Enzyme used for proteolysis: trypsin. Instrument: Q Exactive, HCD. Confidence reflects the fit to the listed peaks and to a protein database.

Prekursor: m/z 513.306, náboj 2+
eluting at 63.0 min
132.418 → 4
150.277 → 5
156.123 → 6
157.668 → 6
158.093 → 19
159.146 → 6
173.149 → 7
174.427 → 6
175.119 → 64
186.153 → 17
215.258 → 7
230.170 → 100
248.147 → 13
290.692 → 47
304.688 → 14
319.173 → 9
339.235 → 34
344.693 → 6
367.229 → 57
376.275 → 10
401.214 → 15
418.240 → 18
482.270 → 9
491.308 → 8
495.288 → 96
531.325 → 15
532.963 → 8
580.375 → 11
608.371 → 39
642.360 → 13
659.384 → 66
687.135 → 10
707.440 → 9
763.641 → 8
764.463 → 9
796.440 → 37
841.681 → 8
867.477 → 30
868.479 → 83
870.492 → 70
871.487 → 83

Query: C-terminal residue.
Arginine, symbol R.

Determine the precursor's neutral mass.
Result 1024.597 Da; calc: (m/z − 1.00728) × 2.

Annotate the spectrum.
- y1+ +R, 175.119
- y3+ +GS, 319.173
- y4+ +V, 418.240
- y5+ +I, 531.325
- y6+ +Q, 659.384
- b1+ +[TMT6plex]-H, 367.229
- b2+ +Q, 495.288
- b3+ +I, 608.371
- b4+ +V, 707.440
- b5+ +G, 764.463
- y1-NH3+, 158.093
- y4-NH3+, 401.214
- y6-NH3+, 642.360
- a1+, 339.235
- a3+, 580.375
- whole tag, 230.170

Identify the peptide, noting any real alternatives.
[TMT6plex]-HQIVGSR
Probability: 99%

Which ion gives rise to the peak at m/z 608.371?
The signal at m/z 608.371 corresponds to b3+, namely the first 3 residues (HQI), charge 1+.

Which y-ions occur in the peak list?
y1, y3, y4, y5 and y6.

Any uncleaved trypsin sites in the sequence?
None.